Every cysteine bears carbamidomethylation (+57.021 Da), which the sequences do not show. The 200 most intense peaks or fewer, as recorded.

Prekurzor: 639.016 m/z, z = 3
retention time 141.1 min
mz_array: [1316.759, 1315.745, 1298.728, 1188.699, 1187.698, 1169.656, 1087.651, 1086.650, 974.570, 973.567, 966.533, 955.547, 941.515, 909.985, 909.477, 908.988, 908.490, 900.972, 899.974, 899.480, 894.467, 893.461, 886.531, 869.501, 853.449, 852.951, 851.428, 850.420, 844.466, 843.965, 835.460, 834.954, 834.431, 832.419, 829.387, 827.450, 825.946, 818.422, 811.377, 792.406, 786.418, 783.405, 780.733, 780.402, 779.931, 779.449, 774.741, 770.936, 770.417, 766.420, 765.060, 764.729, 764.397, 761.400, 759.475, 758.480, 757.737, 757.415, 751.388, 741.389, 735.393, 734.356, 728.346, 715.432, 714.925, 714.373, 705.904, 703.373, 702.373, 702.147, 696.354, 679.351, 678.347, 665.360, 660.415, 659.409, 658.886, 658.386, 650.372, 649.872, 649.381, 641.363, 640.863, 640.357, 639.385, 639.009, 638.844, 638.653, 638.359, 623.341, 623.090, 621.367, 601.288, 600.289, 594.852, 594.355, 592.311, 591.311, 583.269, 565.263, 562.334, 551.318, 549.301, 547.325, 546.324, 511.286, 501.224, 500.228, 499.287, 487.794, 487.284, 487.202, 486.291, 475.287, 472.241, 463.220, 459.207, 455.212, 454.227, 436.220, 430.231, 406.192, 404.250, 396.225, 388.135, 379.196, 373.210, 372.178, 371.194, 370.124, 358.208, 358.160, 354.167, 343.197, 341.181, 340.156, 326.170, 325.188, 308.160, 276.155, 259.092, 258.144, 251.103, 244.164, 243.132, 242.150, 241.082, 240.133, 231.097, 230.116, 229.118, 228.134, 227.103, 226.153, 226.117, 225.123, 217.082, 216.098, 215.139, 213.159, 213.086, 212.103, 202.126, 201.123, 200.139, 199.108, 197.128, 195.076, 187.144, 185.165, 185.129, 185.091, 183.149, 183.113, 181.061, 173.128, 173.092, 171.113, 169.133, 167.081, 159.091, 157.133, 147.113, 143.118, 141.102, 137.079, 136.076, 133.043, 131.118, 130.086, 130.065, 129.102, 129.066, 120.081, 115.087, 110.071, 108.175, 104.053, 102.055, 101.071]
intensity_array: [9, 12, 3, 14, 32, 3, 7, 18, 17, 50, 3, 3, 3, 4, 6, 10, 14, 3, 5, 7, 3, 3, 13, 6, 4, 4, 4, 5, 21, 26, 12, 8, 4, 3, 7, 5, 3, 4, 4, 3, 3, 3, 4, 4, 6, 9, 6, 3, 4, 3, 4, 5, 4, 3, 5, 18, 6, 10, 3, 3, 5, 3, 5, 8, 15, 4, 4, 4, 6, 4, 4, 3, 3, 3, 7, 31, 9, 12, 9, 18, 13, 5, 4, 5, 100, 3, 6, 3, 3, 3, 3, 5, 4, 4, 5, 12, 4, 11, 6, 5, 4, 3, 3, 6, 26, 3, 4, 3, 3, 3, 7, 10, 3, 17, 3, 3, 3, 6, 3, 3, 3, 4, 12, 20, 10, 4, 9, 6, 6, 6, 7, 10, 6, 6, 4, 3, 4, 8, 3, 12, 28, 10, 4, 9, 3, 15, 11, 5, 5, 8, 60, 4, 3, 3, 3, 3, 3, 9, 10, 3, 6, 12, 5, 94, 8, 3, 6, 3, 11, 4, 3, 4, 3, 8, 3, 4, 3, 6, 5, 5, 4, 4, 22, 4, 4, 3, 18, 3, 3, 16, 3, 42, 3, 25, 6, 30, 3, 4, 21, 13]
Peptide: VEEEIQTLSQVLAAKEK (0.99)
Monoisotopic mass: 1914.0310 Da
Bonds covered: 16 of 16
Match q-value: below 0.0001
Protein: Tumor protein D52 (TPD52, P55327)
Location: 86-102
Order taken from the database: none
Ions assigned: imm. Q at 101.071 | imm. E at 102.055 | y1-H2O at 129.102 | y1-NH3 at 130.086 | y1 at 147.113 | int LA-CO at 157.133 | int LA at 185.129 | int VL-CO at 185.165 | int TL-CO at 187.144 | int TL-H2O at 197.128 | int AK at 200.139 | a2 at 201.123 | a2 isotope at 202.126 | int VL at 213.159 | int TL at 215.139 | int SQ at 216.098 | int EI-H2O at 225.123 | int QV at 228.134 | b2 at 229.118 | int EE-CO at 231.097 | int EE-H2O at 241.082 | int IQ at 242.150 | int EI at 243.132 | y2-H2O at 258.144 | int EE at 259.092 | y2 at 276.155 | int IQT-H2O at 325.188 | int IQT at 343.197 | int EEI-H2O at 354.167 | b3 at 358.160 | int EEE-H2O at 370.124 | int EIQ at 371.194 | int EEI at 372.178 | int EEE at 388.135 | y3 at 404.250 | int QTLS at 430.231 | a4 at 459.207 | int EIQT at 472.241 | y4 at 475.287 | b4 at 487.202 | y9 2+ at 487.284 | y5 at 546.324 | y5 isotope at 547.325 | y11 2+ at 594.355 | y11 2+ isotope at 594.852 | b5 at 600.289 | y12-H2O 2+ at 649.381 | y12-NH3 2+ at 649.872 | y12-NH3 2+ isotope at 650.372 | y12 2+ at 658.386 | y12 2+ isotope at 658.886 | y6 at 659.409 | y6 isotope at 660.415 | y13 2+ at 714.925 | y13 2+ isotope at 715.432 | b6 at 728.346 | y7 at 758.480 | y14-NH3 2+ at 770.936 | y14 2+ at 779.449 | b7-H2O at 811.377 | b7 at 829.387 | y15-H2O 2+ at 834.954 | y15-NH3 2+ at 835.460 | y15 2+ at 843.965 | y15 2+ isotope at 844.466 | y8-NH3 at 869.501 | y8 at 886.531 | y16-H2O 2+ at 899.480 | y16-H2O 2+ isotope at 899.974 | y16 2+ at 908.490 | y16 2+ isotope at 908.988 | y9 at 973.567 | y9 isotope at 974.570 | y10 at 1086.650 | y10 isotope at 1087.651 | y11 at 1187.698 | y11 isotope at 1188.699 | y12-NH3 at 1298.728 | y12 at 1315.745 | y12 isotope at 1316.759

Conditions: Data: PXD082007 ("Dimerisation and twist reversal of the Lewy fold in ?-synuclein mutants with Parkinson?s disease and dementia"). The sample originates from Homo sapiens. The sample: material: brain; extract: sarkosyl-insoluble fraction; clinical group: Parkinson's disease; method: label-free LC-MS/MS, Q Exactive Plus. Proteins were cut into peptides with trypsin. Fragmentation by HCD.